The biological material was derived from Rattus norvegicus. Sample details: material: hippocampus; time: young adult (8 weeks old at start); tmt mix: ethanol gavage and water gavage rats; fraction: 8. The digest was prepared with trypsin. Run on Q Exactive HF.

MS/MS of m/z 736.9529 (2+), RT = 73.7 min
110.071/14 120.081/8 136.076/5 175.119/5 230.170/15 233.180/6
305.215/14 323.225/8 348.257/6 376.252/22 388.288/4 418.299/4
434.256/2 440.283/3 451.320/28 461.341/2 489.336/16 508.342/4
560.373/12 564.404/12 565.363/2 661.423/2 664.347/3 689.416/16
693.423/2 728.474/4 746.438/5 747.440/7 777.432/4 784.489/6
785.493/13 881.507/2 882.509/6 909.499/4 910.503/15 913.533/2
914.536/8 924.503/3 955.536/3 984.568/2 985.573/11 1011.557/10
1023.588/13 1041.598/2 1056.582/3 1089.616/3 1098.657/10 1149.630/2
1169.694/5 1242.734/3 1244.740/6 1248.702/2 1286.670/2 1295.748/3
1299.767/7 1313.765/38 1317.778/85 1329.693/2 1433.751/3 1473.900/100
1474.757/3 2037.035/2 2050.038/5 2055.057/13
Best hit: [TMTpro]-ALAEGYLK[TMTpro]
Conf.: almost certain
Backbone bonds with an ion: 7 of 7; Organism: Rattus norvegicus; Observed mass: 1471.891 Da; Order not fixed by the main ion series: none
Fragment assignments: 136.08 -> imm(Y); 305.22 -> cleaved tag; 348.26 -> a1; 376.25 -> b1; 451.32 -> y1; 461.34 -> a2; 489.34 -> b2; 560.37 -> b3; 564.40 -> y2; 661.42 -> a4; 689.42 -> b4; 746.44 -> b5; 784.49 -> y4; 881.51 -> a6; 909.50 -> b6; 913.53 -> y5; 984.57 -> y6